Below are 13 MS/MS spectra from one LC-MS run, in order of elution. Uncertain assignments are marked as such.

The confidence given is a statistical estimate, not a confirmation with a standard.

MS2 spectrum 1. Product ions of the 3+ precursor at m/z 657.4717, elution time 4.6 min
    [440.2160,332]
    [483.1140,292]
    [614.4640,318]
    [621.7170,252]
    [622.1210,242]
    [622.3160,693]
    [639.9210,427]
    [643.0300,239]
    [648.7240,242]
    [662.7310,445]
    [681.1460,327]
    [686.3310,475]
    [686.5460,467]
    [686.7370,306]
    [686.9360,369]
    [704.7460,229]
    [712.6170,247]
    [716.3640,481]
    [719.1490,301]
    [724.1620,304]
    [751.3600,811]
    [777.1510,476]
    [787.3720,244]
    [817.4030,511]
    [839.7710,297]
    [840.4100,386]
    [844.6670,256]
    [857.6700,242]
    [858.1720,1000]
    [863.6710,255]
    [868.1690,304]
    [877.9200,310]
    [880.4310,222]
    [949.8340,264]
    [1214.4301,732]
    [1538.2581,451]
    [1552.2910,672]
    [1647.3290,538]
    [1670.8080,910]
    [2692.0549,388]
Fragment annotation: no assignments
First choice: unidentified

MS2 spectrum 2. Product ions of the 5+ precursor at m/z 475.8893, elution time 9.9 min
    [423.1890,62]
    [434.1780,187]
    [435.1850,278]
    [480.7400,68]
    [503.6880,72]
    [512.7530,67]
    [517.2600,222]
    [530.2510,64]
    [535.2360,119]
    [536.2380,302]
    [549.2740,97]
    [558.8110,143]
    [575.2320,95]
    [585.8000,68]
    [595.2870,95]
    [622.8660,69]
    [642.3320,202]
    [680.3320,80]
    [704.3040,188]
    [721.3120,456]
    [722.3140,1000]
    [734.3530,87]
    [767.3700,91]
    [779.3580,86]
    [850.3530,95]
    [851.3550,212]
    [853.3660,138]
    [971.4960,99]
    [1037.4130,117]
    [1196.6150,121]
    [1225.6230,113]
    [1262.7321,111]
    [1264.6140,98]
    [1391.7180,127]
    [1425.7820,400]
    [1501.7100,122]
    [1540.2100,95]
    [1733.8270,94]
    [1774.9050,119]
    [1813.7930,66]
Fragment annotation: no assignments
First choice: unassigned

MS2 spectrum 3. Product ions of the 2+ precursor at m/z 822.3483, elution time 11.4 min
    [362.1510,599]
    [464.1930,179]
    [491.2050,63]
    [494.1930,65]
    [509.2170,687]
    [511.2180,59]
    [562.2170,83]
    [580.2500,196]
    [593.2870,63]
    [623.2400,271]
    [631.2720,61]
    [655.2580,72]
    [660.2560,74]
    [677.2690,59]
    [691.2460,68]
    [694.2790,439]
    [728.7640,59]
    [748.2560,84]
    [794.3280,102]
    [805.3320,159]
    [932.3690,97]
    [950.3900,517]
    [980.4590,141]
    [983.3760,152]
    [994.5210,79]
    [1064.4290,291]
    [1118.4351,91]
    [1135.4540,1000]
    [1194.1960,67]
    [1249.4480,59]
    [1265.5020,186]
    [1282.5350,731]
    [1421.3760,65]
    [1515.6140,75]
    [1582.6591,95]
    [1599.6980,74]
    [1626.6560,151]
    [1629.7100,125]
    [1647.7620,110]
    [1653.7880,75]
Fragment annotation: no assignments
First choice: no reliable match

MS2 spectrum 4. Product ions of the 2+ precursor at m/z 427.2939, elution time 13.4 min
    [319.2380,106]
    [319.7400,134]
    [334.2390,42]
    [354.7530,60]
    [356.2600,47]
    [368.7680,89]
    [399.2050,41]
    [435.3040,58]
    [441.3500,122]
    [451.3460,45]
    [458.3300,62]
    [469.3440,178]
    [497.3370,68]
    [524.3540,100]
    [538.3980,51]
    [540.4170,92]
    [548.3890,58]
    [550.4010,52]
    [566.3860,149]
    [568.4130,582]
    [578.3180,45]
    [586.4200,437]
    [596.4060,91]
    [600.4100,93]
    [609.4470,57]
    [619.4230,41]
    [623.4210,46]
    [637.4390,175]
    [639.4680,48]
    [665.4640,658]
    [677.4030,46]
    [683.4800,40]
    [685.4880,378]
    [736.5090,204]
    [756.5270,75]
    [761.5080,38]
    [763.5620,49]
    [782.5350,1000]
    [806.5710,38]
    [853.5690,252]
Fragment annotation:
  356.2600 internal VKK
  368.7680 b7^2+
  458.3300 y4
  469.3440 internal VKKL
  524.3540 b5
  586.4200 y5
  609.4470 a6
  619.4230 b6-H2O
  637.4390 b6
  665.4640 internal PVKKLV
  685.4880 y6
  736.5090 b7
  782.5350 y7
First choice: APVKKLVV (99%)
PTMs: none
Protein: Large ribosomal subunit protein eL22 (RPL22, P35268)

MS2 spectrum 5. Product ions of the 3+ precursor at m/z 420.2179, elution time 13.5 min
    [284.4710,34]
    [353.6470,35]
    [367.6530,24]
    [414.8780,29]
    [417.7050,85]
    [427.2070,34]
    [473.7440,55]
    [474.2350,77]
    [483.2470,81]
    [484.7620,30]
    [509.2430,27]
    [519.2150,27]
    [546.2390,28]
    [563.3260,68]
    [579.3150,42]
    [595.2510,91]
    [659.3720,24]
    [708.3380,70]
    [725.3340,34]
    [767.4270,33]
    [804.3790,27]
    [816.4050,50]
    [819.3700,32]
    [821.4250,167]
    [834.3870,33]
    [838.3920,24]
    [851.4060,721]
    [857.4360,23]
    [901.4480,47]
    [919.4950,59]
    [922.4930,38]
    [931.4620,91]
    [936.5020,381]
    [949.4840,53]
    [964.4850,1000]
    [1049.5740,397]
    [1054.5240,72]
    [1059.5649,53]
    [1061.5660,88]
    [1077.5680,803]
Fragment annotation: no assignments
First choice: no reliable match

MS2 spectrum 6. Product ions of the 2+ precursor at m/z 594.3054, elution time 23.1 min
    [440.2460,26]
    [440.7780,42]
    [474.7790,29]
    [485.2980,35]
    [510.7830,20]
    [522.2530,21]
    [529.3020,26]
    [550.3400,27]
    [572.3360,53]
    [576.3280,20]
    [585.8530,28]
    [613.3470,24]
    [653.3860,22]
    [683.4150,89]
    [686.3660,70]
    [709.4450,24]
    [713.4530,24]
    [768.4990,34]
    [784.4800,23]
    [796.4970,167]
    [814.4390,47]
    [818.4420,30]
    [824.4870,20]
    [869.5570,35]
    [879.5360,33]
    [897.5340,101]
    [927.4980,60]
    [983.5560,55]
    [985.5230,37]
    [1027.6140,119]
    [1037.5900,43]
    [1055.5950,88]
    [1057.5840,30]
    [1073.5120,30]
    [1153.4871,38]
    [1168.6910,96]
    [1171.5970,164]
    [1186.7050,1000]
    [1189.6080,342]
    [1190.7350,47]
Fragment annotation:
  686.3660 y6
  814.4390 y7
  927.4980 y8
First choice: MELQGHIGRF (80%); alternatively GKMAQLGPISDA (5%)
Another sequence also explains some of the peaks.

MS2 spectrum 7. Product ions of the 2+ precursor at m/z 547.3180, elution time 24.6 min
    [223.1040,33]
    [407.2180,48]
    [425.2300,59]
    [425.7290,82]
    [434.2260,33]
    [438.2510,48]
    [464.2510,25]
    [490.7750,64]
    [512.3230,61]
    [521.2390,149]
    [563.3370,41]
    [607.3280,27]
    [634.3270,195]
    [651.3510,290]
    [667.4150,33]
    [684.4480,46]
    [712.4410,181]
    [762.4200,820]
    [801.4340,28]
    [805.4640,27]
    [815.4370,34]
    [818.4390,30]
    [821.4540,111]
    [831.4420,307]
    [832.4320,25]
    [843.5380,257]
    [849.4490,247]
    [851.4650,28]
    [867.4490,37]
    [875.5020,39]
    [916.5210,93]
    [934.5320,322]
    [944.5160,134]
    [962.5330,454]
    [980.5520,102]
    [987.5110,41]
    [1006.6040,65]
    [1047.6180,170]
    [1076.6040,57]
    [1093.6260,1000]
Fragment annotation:
  438.2510 b7^2+
  490.7750 y8^2+
  762.4200 b6
  875.5020 b7
  934.5320 a8
  944.5160 b8-H2O
  962.5330 b8
  980.5520 y8
  1093.6260 parent
First choice: IFAHHRLSL (50%)

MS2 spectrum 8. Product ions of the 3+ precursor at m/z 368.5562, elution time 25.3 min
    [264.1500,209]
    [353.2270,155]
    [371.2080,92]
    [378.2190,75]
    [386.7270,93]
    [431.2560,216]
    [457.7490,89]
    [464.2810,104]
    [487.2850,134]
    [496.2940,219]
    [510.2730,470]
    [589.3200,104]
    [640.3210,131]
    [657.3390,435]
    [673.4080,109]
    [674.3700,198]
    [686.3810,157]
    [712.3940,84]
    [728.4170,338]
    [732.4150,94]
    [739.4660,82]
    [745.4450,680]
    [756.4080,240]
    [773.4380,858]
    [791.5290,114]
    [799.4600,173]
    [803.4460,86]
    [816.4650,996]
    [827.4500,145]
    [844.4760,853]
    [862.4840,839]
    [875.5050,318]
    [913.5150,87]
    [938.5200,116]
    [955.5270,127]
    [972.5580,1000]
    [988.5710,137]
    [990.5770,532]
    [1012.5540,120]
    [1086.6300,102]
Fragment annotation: no assignments
First choice: no confident match

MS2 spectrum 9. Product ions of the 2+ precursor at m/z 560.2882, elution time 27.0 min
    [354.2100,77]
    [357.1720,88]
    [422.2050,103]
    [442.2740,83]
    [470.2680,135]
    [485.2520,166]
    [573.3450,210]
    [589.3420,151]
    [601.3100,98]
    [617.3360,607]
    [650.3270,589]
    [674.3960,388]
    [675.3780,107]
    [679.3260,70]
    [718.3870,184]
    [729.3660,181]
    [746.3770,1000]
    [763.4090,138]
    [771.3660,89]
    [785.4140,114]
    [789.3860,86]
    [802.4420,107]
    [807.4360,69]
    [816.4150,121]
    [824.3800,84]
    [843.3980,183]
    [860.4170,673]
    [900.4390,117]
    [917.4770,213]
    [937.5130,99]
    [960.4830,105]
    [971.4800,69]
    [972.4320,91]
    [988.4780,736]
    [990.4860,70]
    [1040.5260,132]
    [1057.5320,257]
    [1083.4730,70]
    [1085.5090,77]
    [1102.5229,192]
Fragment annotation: no assignments
First choice: none found

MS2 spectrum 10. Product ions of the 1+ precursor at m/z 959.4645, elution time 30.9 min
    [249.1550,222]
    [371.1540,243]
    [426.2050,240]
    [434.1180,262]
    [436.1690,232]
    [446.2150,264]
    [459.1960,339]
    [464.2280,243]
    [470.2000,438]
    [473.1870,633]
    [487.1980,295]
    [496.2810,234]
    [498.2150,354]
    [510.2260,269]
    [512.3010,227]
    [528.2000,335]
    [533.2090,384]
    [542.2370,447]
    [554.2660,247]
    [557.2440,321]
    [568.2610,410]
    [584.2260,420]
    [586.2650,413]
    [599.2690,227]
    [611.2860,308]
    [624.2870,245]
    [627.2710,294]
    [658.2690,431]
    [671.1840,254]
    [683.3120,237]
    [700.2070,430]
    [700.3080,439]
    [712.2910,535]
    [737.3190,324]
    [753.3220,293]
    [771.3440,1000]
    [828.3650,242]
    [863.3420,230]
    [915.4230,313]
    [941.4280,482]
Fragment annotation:
  473.1870 b4
  568.2610 b5-H2O
  586.2650 b5
  700.3080 b6
  771.3440 b7
  828.3650 b8
First choice: EEVDLNAGL (90%)
PTMs: none
Protein: ATP-dependent RNA helicase A (DHX9, Q08211)

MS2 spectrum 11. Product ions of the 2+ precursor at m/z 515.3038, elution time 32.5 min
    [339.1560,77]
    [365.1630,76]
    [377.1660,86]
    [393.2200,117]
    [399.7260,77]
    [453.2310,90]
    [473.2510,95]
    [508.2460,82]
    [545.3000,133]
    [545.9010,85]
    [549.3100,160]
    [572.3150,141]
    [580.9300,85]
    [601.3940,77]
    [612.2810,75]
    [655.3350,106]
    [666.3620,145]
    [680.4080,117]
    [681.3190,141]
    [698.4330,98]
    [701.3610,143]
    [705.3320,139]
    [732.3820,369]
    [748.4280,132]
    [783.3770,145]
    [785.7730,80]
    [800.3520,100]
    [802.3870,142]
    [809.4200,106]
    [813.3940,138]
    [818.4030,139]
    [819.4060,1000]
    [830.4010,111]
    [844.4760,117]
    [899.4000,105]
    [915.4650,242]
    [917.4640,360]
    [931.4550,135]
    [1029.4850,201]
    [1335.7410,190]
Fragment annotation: no assignments
First choice: unidentified

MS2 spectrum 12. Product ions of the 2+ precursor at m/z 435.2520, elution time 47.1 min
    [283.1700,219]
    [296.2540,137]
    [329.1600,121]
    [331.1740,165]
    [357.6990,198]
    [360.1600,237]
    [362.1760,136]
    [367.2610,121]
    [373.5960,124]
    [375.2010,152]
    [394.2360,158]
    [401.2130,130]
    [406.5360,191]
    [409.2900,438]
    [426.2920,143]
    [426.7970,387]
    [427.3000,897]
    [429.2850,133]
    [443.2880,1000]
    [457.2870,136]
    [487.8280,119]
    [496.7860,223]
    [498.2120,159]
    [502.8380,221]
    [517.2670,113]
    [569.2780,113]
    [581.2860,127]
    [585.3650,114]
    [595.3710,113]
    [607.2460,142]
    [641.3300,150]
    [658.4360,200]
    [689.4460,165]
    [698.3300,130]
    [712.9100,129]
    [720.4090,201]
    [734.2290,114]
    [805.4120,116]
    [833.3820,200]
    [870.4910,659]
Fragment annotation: no assignments
First choice: no reliable match

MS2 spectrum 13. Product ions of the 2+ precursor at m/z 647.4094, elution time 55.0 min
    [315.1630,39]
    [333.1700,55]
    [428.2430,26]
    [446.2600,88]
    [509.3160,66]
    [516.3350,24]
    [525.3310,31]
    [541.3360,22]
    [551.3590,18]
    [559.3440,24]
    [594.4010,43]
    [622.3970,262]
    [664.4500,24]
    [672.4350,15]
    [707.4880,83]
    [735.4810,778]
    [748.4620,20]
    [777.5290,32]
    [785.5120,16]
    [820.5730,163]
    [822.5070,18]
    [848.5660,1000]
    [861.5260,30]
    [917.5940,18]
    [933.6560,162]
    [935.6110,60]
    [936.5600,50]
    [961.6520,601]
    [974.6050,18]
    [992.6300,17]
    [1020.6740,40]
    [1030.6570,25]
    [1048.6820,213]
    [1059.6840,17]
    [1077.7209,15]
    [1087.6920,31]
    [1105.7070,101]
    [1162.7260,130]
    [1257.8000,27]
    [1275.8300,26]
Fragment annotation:
  315.1630 y4-H2O
  333.1700 y4
  428.2430 y5-H2O
  446.2600 y5
  509.3160 b5
  516.3350 b10-NH3^2+
  541.3360 y6-H2O
  551.3590 internal PRALL
  559.3440 y6
  594.4010 a6
  622.3970 b6
  664.4500 internal PRALLL
  672.4350 y7
  707.4880 a7
  735.4810 b7
  785.5120 y8
  820.5730 a8
  848.5660 b8
  933.6560 a9
  961.6520 b9
  1030.6570 b10-H2O
  1048.6820 b10
  1077.7209 a11
  1087.6920 b11-H2O
  1105.7070 b11
  1162.7260 b12
First choice: APRALLLLLSGGL (99%)
PTMs: none
Protein: HLA class I histocompatibility antigen, C alpha chain (HLA-C, P10321)

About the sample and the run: Sample species: Homo sapiens. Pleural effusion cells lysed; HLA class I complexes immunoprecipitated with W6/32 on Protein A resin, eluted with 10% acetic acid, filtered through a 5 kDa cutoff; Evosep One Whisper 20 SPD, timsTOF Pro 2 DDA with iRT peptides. Recorded for this sample: material: pleural effusion cells; clinical group: epithelioid malignant pleural mesothelioma; extract: HLA class I peptides (W6/32 immunoprecipitation). Proteolytic digestion was not part of the sample preparation. Instrument of acquisition: Bruker Daltonics timsTOF series.